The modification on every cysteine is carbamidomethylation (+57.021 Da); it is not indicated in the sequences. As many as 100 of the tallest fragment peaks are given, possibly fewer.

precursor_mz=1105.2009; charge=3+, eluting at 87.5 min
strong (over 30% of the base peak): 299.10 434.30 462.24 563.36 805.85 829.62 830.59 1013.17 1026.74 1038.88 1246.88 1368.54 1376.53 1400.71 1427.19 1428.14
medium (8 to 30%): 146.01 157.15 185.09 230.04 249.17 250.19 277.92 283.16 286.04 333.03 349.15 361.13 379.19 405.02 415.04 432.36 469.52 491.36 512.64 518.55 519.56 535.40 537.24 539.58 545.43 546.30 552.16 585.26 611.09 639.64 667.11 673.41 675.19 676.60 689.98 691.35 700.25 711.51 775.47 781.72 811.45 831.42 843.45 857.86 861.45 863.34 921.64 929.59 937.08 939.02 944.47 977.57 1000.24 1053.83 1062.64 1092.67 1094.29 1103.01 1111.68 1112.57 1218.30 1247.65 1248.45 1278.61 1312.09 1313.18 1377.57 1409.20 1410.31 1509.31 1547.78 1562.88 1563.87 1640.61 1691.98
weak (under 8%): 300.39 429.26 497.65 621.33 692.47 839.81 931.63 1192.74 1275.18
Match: LANYTQMGGGVVVFSLDGKGPYDDPNVGEWK
How sure: near certain
Modified residues: none
Error: +1.4 ppm
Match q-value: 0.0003
Observed mass: 3312.581 Da
Order not fixed by the main ion series: L1-A2, Y4-T5, G9-V11, V12-F14, S15-K19, G20-D23, P25-E29, W30-K31
Ions assigned: 333.03 (y2+ +WK); 829.62 (y7+); 944.47 (y8+ +D); 1376.53 (y12+); 939.02 (y17++); 1111.68 (y20++ +VVF); 1218.30 (y23++ +GGV); 1246.88 (y24++ +G); 1312.09 (y25++ +M); 185.09 (b2+ +LA); 299.10 (b3+ +N); 563.36 (b5+ +YT); 691.35 (b6+ +Q); 1092.67 (b11+); 811.45 (y7-H2O+); 673.41 (b6-H2O+); 861.45 (b8-H2O+); 157.15 (a2+); 462.24 (y3+ or b4+); 692.47 (b6+ iso1); 830.59 (y7+ iso1); 1377.57 (y12+ iso1)

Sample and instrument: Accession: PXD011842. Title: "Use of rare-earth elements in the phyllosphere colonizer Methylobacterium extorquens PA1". Species of origin: Methylorubrum extorquens PA1. Sample details: strain: PA1; material: bacterial cells. Cleaved with trypsin. Instrument: Orbitrap Fusion; fragmentation: HCD. Fragment masses are of low resolution, good to about 0.5 m/z.